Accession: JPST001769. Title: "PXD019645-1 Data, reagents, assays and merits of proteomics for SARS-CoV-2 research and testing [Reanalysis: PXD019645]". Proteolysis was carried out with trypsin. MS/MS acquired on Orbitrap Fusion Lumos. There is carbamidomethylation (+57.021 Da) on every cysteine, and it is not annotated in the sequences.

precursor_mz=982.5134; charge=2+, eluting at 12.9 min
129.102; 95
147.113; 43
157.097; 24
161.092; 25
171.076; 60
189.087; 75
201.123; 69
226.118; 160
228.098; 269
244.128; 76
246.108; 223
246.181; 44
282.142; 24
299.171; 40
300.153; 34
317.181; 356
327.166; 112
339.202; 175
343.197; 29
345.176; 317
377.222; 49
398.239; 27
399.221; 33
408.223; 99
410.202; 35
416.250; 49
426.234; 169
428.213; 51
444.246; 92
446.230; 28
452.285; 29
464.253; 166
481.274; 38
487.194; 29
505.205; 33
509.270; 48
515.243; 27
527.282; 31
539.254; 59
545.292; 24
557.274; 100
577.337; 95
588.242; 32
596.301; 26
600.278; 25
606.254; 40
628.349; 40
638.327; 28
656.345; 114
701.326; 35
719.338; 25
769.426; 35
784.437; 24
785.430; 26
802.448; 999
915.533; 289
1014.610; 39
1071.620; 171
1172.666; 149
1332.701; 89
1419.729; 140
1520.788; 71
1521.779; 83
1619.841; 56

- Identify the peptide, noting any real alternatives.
  TSGVVTSCTGVLPQLSMVK
Confidence in the match: high

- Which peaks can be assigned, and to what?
  129.102 [y1-H2O]; 147.113 [y1]; 157.097 [int. GV]; 161.092 [a2]; 171.076 [b2-H2O]; 189.087 [b2]; 201.123 [int. VT]; 226.118 [int. PQ]; 228.098 [b3-H2O]; 244.128 [int. SGV]; 246.108 [b3]; 246.181 [y2]; 317.181 [a4]; 327.166 [b4-H2O]; 339.202 [int. LPQ]; 343.197 [int. SGVV]; 345.176 [b4]; 377.222 [y3]; 416.250 [a5]; 426.234 [b5-H2O]; 444.246 [b5]; 452.285 [int. LPQL]; 464.253 [y4]; 527.282 [b6-H2O]; 545.292 [b6]; 557.274 [int. PQLSM]; 577.337 [y5]; 656.345 [int. PQLSMV]; 784.437 [y7-H2O]; 802.448 [y7]; 915.533 [y8]; 1071.620 [y10]; 1172.666 [y11]; 1332.701 [y12]; 1419.729 [y13]; 1520.788 [y14]; 1521.779 [y14 M+1]; 1619.841 [y15]

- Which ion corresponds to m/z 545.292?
  What appears at m/z 545.292 is b6, namely the first 6 residues (TSGVVT), charge 1+.

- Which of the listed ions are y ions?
  y1, y2, y3, y4, y5, y7, y8, y10, y11, y12, y13, y14 and y15.